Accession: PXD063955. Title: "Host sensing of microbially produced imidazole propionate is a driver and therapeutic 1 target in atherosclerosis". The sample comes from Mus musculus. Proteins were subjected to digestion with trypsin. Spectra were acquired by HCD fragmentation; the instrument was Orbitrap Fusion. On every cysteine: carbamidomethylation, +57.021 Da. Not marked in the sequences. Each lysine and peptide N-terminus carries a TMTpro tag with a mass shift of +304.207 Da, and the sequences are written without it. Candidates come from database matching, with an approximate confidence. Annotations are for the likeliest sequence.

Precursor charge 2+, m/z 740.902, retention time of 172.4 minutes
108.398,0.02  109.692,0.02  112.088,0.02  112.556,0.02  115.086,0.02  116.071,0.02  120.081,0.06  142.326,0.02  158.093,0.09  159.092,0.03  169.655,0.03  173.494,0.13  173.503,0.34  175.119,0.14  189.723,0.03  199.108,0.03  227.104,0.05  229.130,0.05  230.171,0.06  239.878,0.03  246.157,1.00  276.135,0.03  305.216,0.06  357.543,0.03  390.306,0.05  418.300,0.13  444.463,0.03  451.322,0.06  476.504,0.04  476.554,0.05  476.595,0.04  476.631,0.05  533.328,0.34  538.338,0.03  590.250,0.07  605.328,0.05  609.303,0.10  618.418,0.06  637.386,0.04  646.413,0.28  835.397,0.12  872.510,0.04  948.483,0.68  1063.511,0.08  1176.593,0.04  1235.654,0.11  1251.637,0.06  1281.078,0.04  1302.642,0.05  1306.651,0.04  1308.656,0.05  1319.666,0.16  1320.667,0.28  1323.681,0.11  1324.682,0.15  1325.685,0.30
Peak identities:
mz,ion
175.12,y1 +R
246.16,y2 +A
609.30,y5 +TFD
835.40,y7 +PE
948.48,y8 +L
1063.51,y9 +D
418.30,b1 +I
533.33,b2 +D
646.41,b3 +L
872.51,b5 +PE
1235.65,b8 +TFD
158.09,y1-NH3
229.13,y2-NH3
390.31,a1
618.42,a3
199.11,int(PE-CO)
227.10,int(PE)
590.25,int(PETFD)
112.09,imm. R-NH3
120.08,imm. F
305.22,intact tag
Leading candidate: IDLPETFDAR
Reliability: secure
Molecular formula: C60[13C]7H106N14[15N]2O21
Calculated mass: 1479.7894 Da
Bonds covered: 6 of 9
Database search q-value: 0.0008
Organism: Mus musculus
Neutral mass: 1479.789 Da
Peptide ends: one end was not made by the enzyme